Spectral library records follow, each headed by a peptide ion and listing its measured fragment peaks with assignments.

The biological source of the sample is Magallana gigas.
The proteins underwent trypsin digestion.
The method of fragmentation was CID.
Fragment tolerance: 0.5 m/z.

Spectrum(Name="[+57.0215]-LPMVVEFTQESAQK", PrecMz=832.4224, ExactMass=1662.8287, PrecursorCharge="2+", MZ=[399.3,433.4,453.3,470.3,498.3,499.3,552.3,562.4,580.5,597.3,598.3,690.4,691.4,726.4,727.5,746.3,747.6,748.4,753.5,776.5,782.1,791.4,792.4,793.3,797.6,798.2,809.8,810.6,811.6,814.6,815.5,817.7,820.8,821.5,823.3,824.1,873.4,874.5,938.5,939.5,940.5,956.6,962.2,974.6,975.5,1009.7,1046.8,1059.8,1067.5,1068.5,1069.6,1166.6,1167.6,1168.7,1231.6,1232.7,1265.6,1266.7,1267.6,1318.7,1396.7,1397.7,1493.8,1494.7], i=[0.121,0.179,0.071,0.095,0.471,0.105,0.088,0.117,0.085,0.357,0.121,0.236,0.080,0.323,0.110,0.073,1.000,0.182,0.140,0.065,0.065,0.425,0.149,0.064,0.130,0.106,0.105,0.139,0.078,0.127,0.124,0.078,0.078,0.125,0.254,0.394,0.162,0.088,0.531,0.199,0.095,0.073,0.148,0.113,0.094,0.090,0.067,0.078,0.863,0.497,0.108,0.746,0.430,0.115,0.147,0.097,0.217,0.171,0.069,0.081,0.157,0.123,0.096,0.110], assignment=["b(3)","y(4)","","a(4)","b(4)","b(4) 13C","","y(5)","","b(5)","b(5) 13C","y(6)","y(6) 13C","b(6)","b(6) 13C","","y(13)(2+)","","","","","y(7)","y(7) 13C","","","","","","","","","","","","prec-18(2+)","","b(7)","b(7) 13C","y(8)","y(8) 13C","","b(8)-18","","b(8)","","","","","y(9)","y(9) 13C","","y(10)","y(10) 13C","","b(10)","b(10) 13C","y(11)","y(11) 13C","","b(11)","y(12)","y(12) 13C","y(13)","y(13) 13C"])
Confidence in the match: 90%